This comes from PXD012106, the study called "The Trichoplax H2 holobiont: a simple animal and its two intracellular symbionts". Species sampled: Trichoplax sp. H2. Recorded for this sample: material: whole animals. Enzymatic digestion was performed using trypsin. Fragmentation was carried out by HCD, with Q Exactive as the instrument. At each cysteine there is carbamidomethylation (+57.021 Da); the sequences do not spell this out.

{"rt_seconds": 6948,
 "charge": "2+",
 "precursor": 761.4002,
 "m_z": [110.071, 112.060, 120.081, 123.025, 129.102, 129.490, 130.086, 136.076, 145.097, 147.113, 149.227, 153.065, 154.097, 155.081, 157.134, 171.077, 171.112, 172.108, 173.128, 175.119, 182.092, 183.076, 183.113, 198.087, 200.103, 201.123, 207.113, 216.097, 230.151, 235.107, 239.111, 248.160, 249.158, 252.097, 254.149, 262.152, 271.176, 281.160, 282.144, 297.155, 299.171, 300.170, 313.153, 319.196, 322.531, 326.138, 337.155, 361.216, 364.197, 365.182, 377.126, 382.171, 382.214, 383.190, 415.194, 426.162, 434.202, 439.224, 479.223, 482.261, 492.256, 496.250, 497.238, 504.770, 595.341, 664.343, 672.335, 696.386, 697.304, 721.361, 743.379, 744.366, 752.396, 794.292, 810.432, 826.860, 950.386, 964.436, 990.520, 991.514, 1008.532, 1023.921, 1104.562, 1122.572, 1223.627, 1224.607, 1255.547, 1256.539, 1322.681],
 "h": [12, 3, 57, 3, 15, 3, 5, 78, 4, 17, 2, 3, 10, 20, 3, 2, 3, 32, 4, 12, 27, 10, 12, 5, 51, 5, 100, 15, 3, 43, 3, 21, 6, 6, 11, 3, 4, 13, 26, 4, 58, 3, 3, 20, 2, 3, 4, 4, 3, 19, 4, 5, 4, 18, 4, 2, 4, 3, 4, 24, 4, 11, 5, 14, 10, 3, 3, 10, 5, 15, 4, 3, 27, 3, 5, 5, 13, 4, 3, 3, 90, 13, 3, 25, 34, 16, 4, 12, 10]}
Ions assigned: [(147.113, "y(1) +K"), (248.160, "y(2) +T"), (319.196, "y(3) +A"), (482.261, "y(4) +Y"), (595.341, "y(5) +L"), (696.386, "y(6) +T"), (810.432, "y(7) +N"), (1008.532, "y(9) +PT"), (504.770, "y(9)²⁺"), (1122.572, "y(10) +N"), (1223.627, "y(11) +T"), (1322.681, "y(12) +V"), (200.103, "b(2) +QA"), (299.171, "b(3) +V"), (129.102, "y(1)-H2O"), (130.086, "y(1)-NH3"), (230.151, "y(2)-H2O"), (990.520, "y(9)-H2O"), (991.514, "y(9)-NH3"), (1104.562, "y(10)-H2O"), (182.092, "b(2)-H2O"), (183.076, "b(2)-NH3"), (281.160, "b(3)-H2O"), (282.144, "b(3)-NH3"), (383.190, "b(4)-NH3"), (496.250, "b(5)-H2O"), (497.238, "b(5)-NH3"), (172.108, "a(2)"), (271.176, "a(3)"), (752.396, "prec-H2O²⁺"), (171.112, "int AV"), (173.128, "int VT-CO"), (183.113, "int VT-H2O"), (198.087, "int TN-H2O"), (201.123, "int VT"), (216.097, "int TN"), (136.076, "imm. Y")]
Proposed peptide: QAVTNPTNTLYATK
Estimated probability: 0.99
Mods: none
Formula: C66H108N18O23
Calculated monoisotopic mass: 1520.7835 Da
Intensity explained: 59%
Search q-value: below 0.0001
Neutral mass: 1520.786 Da
Stretches of unproven order: Q1-A2, P6-T7
Likely also present: AYFSCTSAHTCTGDGTAMVSR [z=3] - y(1) 175.119, b(2) 235.107, y(2) 262.152, y(3) 361.216, y(4) 492.256, y(6) 664.343, y(7) 721.361